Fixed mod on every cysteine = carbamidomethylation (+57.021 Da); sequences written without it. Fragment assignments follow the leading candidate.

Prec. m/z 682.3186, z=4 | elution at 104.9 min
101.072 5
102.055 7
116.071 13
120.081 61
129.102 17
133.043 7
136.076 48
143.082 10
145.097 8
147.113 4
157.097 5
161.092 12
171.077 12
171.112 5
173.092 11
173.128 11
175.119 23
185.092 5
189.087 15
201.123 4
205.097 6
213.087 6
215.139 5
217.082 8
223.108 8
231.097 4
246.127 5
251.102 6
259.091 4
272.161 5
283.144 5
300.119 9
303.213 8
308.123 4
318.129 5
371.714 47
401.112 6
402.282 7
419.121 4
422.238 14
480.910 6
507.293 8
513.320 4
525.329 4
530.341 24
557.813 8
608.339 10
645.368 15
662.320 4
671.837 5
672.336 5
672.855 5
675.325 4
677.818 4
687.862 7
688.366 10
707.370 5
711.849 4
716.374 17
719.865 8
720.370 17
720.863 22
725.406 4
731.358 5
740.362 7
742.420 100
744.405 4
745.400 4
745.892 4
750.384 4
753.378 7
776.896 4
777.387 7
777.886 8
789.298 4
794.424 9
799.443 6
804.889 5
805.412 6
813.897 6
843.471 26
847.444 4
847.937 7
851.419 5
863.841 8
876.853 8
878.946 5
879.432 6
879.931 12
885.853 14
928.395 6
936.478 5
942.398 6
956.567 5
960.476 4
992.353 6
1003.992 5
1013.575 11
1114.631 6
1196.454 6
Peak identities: none
Leading candidate: no peptide assigned
Neutral mass: 2725.245 Da

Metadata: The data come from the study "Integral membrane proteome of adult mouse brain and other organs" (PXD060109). Organism of origin: Mus musculus. Recorded for this sample: genotype: wild type; material: skeletal muscle; extract: integral membrane fraction (carbonate-extracted); time: adult. Enzyme used for proteolysis: trypsin.